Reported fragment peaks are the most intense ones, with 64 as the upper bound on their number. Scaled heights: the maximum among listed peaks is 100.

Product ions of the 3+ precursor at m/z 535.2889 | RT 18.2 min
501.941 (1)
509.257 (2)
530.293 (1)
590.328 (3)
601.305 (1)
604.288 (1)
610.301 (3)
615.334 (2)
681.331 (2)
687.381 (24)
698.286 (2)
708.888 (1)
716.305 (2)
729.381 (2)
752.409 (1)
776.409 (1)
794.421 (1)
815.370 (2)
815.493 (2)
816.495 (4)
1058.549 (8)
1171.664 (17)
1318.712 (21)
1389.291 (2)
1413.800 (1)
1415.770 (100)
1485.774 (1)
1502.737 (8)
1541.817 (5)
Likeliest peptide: TSPFLDQKPGTSGLR
Confidence: probable
Mods: none | Elemental formula: C70H114N20O23 | Calculated mass: 1602.8366 Da | Intensity explained: 67% | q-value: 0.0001 | Order not shown by the fragments: T1-S2, F4-K8, G10-R15
What each peak is:
501.941 (1) ?
509.257 (2) ?
530.293 (1) ?
590.328 (3) y6
601.305 (1) ?
604.288 (1) ?
610.301 (3) ?
615.334 (2) ?
681.331 (2) ?
687.381 (24) y7
698.286 (2) ?
708.888 (1) ?
716.305 (2) ?
729.381 (2) ?
752.409 (1) ?
776.409 (1) ?
794.421 (1) ?
815.370 (2) ?
815.493 (2) ?
816.495 (4) ?
1058.549 (8) ?
1171.664 (17) ?
1318.712 (21) y12
1389.291 (2) ?
1413.800 (1) ?
1415.770 (100) y13
1485.774 (1) y14-NH3
1502.737 (8) ?
1541.817 (5) ?

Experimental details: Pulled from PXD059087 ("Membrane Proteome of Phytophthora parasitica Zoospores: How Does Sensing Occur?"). Species of origin: Phytophthora nicotianae. The protease here was trypsin. The instrument was timsTOF Pro.